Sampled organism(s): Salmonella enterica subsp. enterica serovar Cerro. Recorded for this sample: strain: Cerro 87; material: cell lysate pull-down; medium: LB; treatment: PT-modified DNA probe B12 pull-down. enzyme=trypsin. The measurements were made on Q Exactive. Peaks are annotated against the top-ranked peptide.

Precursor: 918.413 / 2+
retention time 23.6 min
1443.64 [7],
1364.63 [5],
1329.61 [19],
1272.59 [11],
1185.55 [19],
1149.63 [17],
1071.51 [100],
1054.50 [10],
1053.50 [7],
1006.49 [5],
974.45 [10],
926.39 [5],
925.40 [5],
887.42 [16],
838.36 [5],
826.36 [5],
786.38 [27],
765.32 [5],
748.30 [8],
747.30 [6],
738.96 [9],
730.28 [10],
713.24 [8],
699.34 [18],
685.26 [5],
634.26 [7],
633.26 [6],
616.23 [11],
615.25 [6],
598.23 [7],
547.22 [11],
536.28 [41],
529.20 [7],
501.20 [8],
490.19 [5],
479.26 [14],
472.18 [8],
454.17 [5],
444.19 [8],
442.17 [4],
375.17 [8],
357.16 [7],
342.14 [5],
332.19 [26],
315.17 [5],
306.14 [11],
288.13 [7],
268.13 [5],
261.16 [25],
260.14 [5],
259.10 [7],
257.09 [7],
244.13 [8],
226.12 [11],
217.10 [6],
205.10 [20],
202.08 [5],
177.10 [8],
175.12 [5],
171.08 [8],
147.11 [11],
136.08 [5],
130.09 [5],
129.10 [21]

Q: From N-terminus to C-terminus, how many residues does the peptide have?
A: Residue count: 18.

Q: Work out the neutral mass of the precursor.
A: Applying (m/z − 1.00728) × 2 yields 1834.811 Da.

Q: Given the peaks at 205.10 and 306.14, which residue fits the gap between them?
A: Here the gap is 101.04, a match for threonine (T) with its residue mass of 101.05.

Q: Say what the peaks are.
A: 147.11: y1+, 261.16: y2+, 332.19: y3+, 479.26: y4+, 536.28: y5+, 699.34: y6+, 786.38: y7+, 887.42: y8+, 974.45: y9+, 1071.51: y10+, 1185.55: y11+, 1272.59: y12+, 1329.61: y13+, 1443.64: y14+, 205.10: b2+, 306.14: b3+, 765.32: b8+, 129.10: y1-H2O+, 130.09: y1-NH3+, 244.13: y2-NH3+, 315.17: y3-NH3+, 1053.50: y10-H2O+, 288.13: b3-H2O+, 375.17: b4-H2O+, 490.19: b5-NH3+, 547.22: b6-NH3+, 633.26: b7-H2O+, 747.30: b8-H2O+, 177.10: a2+, 202.08: int. SN, 259.10: int. SNG, 136.08: immonium Y

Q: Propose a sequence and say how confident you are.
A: FGTSNGSNPSTSYGFANK
Reliability: 99%

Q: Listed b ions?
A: b2, b3 and b8.

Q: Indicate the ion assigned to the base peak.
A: m/z 1071.51 is assigned as y10+, that is, the last 10 residues (PSTSYGFANK), charge 1+.

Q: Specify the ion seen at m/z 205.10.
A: The signal at m/z 205.10 corresponds to b2+, namely the first 2 residues (FG), charge 1+.

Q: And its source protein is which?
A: Outer membrane porin C (ompC, P0A263, Salmonella typhimurium), residues 266 to 283; the same sequence is also encoded elsewhere (other genes: 4).